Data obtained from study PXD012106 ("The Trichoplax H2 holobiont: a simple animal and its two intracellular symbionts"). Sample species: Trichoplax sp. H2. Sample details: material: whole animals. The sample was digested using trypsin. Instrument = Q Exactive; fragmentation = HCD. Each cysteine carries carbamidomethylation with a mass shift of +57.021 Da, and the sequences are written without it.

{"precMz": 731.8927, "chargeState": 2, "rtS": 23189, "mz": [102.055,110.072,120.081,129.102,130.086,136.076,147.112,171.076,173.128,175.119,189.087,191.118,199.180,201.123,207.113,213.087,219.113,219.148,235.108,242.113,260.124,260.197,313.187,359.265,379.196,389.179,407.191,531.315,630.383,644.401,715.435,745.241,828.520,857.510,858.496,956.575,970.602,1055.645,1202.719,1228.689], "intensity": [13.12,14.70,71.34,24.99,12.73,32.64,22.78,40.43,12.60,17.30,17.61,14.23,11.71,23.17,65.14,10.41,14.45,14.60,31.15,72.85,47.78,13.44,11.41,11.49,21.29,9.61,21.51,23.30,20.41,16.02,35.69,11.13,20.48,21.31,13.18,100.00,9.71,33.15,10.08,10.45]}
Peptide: SFEELNLAEAVLK [0.99]
Modified residues: none
Elemental formula: C66H107N15O22
Monoisotopic mass: 1461.7715 Da
Share of listed intensity explained: 33%
Bonds covered: 7 of 12
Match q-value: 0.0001
Fragment annotation: y1 (147.112); y2 (260.197); y3 (359.265); y6 (630.383); y8 (857.510); y9 (970.602); y11 (1228.689); b2 (235.108); y1-H2O (129.102); y1-NH3 (130.086); a2 (207.113); E immonium (102.055); F immonium (120.081)
Probable second peptide in the scan: TSAFVGAIAIGDLVK, charge 2, m/z 731.42; its peaks: b2 (189.087); b3 (260.124); b4 (407.191); y5 (531.315); y6 (644.401); y7 (715.435); y8 (828.520); y10 (956.575); y11 (1055.645); y12 (1202.719)